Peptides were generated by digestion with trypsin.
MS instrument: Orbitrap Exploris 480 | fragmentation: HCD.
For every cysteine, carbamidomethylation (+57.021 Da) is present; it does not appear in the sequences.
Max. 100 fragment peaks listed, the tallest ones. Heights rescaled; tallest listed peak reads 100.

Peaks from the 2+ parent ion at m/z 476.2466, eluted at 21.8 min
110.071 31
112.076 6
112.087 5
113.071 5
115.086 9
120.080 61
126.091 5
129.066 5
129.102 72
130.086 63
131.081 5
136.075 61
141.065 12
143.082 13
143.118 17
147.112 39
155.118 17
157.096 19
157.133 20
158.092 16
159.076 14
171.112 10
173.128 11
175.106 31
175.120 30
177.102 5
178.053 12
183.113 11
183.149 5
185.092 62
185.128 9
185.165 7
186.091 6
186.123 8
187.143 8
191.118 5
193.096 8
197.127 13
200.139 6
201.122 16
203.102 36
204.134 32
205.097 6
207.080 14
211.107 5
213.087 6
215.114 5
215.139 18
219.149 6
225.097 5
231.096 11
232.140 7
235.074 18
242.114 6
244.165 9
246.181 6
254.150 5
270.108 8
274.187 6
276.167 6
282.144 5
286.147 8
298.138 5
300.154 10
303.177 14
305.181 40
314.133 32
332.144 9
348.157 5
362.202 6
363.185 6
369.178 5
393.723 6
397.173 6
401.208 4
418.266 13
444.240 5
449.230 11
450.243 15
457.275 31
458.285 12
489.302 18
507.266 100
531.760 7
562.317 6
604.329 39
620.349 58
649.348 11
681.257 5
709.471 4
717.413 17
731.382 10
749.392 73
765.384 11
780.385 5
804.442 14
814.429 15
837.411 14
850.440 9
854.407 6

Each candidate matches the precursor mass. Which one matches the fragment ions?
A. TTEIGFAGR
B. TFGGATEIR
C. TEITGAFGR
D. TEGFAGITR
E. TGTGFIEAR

Selected: A, TTEIGFAGR. Number of matched b and y ions: 10 for A, 2 for B, 6 for C, 4 for D and 3 for E.

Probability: 99%
Explained peaks:
- y1, 175.120
- y2, 232.140
- y3, 303.177
- y4, 450.243
- y5, 507.266
- y6, 620.349
- y7, 749.392
- y8, 850.440
- b2, 203.102
- b3, 332.144
- y1-NH3, 158.092
- y2-NH3, 215.114
- y3-NH3, 286.147
- y7-H2O, 731.382
- b2-H2O, 185.092
- b3-H2O, 314.133
- a2, 175.106
- int(EIG-H2O), 282.144
- int(EIG), 300.154
- imm(R-NH3), 112.087
- imm(F), 120.080